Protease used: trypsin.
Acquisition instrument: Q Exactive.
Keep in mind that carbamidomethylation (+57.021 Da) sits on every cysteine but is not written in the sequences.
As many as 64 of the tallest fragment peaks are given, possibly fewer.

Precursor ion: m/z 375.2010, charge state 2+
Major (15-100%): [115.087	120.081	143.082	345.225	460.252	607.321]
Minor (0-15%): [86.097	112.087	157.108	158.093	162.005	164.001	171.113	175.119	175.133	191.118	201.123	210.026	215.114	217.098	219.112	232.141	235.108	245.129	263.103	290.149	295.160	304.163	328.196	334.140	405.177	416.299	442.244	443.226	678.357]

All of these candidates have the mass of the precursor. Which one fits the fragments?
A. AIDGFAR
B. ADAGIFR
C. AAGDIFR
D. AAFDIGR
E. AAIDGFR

Answer: D
The matched b and y ions number 2 for A, 2 for B, 5 for C, 10 for D and 5 for E.

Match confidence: 99%
Marked peaks: 86.097 = imm. L/I | 112.087 = imm. R-NH3 | 115.087 = a2 | 120.081 = imm. F | 143.082 = b2 | 157.108 = y1-H2O | 158.093 = y1-NH3 | 171.113 = int IG | 175.119 = y1 | 191.118 = int AF-CO | 215.114 = y2-NH3 | 219.112 = int AF | 232.141 = y2 | 235.108 = int FD-CO | 263.103 = int FD | 290.149 = b3 | 295.160 = y5-H2O^2 | 304.163 = y5^2 | 328.196 = y3-NH3 | 334.140 = int AFD | 345.225 = y3 | 405.177 = b4 | 442.244 = y4-H2O | 443.226 = y4-NH3 | 460.252 = y4 | 607.321 = y5 | 678.357 = y6